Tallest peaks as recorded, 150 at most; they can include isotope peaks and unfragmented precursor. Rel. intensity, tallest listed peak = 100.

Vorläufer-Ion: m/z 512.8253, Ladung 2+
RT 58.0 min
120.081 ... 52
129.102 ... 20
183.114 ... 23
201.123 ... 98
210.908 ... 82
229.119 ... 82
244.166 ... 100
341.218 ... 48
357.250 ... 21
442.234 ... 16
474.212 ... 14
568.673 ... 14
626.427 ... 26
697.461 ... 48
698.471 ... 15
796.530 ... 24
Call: LDVAGVILPK
Probability: 99%
Runners-up: nothing close
Calculated mass: 1023.6328 Da
Error: +3.1 ppm
Explained intensity: 71%
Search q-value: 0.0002
Protein's organism: Brucella abortus
Precursor neutral mass: 1023.636 Da
Marked peaks: 129.102 -> y1-H2O, 201.123 -> a2, 229.119 -> b2, 244.166 -> y2, 341.218 -> int AGVI, 357.250 -> y3, 626.427 -> y6, 697.461 -> y7, 698.471 -> y7 isotope, 796.530 -> y8

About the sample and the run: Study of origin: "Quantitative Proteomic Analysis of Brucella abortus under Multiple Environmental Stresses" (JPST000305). The sample derives from Brucella abortus. Sample details: strain: 104-M; material: cells. Enzymatic digestion was performed using trypsin. Data were collected on Q Exactive.